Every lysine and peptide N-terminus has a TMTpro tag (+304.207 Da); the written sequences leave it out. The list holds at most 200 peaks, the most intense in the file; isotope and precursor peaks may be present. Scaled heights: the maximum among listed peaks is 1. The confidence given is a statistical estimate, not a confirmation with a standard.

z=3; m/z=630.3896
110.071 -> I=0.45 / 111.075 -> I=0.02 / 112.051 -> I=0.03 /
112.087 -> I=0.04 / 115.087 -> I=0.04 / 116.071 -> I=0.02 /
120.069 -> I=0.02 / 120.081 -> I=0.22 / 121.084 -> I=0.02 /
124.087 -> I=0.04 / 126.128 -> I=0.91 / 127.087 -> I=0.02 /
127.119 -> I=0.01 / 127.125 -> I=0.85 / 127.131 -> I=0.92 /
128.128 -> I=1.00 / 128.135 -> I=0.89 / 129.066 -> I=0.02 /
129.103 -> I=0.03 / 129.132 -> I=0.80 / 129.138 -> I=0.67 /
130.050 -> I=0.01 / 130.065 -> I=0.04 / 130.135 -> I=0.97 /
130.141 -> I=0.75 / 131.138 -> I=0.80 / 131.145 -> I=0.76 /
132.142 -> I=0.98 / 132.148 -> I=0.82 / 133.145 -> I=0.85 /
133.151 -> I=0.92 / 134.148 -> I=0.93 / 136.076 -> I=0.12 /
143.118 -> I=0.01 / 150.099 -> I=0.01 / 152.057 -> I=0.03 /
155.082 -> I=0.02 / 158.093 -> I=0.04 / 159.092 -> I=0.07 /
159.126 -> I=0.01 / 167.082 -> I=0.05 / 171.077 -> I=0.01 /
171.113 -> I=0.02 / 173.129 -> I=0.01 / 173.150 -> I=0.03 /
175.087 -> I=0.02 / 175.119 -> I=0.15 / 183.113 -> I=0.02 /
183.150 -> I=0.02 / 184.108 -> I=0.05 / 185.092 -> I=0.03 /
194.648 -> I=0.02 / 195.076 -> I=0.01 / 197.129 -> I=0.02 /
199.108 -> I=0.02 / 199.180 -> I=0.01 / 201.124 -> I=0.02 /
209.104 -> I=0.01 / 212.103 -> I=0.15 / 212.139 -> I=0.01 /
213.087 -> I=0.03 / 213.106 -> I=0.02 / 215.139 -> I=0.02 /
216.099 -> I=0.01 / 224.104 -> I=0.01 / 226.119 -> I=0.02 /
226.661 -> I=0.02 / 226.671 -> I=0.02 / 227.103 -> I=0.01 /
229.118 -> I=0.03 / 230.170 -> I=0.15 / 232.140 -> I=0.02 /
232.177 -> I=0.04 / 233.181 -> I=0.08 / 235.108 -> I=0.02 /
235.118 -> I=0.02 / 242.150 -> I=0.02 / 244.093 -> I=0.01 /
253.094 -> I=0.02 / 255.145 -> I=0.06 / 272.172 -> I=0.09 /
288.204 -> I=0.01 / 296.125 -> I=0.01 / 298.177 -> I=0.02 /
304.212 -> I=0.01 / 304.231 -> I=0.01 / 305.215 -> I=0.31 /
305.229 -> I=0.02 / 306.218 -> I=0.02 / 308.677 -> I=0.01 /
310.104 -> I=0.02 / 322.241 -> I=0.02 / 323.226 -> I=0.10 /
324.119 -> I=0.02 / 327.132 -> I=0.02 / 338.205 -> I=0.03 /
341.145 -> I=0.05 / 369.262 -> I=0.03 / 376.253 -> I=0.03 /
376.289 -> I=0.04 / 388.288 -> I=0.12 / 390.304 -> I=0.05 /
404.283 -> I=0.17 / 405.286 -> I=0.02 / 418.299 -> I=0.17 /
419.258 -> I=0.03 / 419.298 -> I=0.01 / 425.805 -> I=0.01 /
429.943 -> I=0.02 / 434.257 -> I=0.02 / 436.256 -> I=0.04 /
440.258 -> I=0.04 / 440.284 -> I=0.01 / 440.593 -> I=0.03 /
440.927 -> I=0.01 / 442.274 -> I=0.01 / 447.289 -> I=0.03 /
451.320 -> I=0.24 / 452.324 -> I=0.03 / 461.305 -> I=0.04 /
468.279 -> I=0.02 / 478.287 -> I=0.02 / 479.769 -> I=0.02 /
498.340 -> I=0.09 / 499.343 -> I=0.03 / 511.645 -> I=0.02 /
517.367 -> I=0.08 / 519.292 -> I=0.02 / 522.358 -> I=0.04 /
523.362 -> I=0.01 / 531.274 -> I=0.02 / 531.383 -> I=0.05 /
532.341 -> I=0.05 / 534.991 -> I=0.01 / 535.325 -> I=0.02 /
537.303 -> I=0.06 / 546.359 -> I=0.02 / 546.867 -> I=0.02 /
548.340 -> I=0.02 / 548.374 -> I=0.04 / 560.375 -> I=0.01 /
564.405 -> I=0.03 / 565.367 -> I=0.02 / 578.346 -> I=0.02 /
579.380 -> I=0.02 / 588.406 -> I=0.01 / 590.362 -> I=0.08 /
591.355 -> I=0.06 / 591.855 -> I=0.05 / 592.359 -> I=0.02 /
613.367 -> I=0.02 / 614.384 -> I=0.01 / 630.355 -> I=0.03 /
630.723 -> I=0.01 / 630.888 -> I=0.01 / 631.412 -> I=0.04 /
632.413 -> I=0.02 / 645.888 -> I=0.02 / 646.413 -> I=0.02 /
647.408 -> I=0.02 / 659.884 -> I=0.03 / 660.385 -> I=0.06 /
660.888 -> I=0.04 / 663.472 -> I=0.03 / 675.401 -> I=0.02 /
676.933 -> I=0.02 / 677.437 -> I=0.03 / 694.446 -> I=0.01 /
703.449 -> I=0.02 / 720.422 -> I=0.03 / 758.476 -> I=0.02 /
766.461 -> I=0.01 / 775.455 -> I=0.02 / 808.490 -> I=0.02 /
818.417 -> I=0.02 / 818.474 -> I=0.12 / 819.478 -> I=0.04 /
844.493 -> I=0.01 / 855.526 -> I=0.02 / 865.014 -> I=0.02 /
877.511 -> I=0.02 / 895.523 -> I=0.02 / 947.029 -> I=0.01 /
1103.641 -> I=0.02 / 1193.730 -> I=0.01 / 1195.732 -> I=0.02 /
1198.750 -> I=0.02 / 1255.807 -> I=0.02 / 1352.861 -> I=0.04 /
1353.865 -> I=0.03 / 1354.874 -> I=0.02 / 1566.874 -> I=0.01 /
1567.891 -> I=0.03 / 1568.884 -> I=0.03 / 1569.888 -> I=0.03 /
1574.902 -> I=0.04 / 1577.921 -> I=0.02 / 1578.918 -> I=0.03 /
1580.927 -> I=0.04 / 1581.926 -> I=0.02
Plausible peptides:
  MTPPIKDLLPR, probability 90%
Monoisotopic mass: 1888.1465 Da | Precursor error: +0.2 ppm | Matched intensity: 72% | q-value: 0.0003 | From protein: Splicing factor 3B subunit 1 (SF3B1, O75533) | Residues: 1009-1019 | Organism: Homo sapiens | Stretches of unproven order: P4-I5
Ions assigned: 128.128 [tag reporter] | 132.142 [tag reporter] | 130.135 [tag reporter] | 134.148 [tag reporter] | 127.131 [tag reporter] | 133.151 [tag reporter] | 126.128 [tag reporter] | 128.135 [tag reporter] | 133.145 [tag reporter] | 127.125 [tag reporter] | 132.148 [tag reporter] | 129.132 [tag reporter] | 131.138 [tag reporter] | 131.145 [tag reporter] | 130.141 [tag reporter] | 129.138 [tag reporter] | 305.215 [intact tag] | 175.119 [y1] | 498.340 [y4] | 272.172 [y2] | 255.145 [y2-NH3] | 537.303 [b2] | 158.093 [y1-NH3] | 1352.861 [y9] | 436.256 [b1] | 112.087 [R-NH3 immonium] | 1353.865 [y9 iso1] | 499.343 [y4 iso1] | 677.437 [y9++ iso1] | 676.933 [y9++] | 613.367 [y5] | 306.218 [intact tag iso1] | 519.292 [b2-H2O] | 1255.807 [y8] | 1354.874 [y9 iso2] | 844.493 [b5] | 127.119 [tag reporter]

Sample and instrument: Material from Homo sapiens was analysed. Conditions of this sample: strain: LNCaP; material: nuclear lysate. The sample was digested using trypsin. Acquisition details: instrument Orbitrap Exploris 480, fragmentation HCD.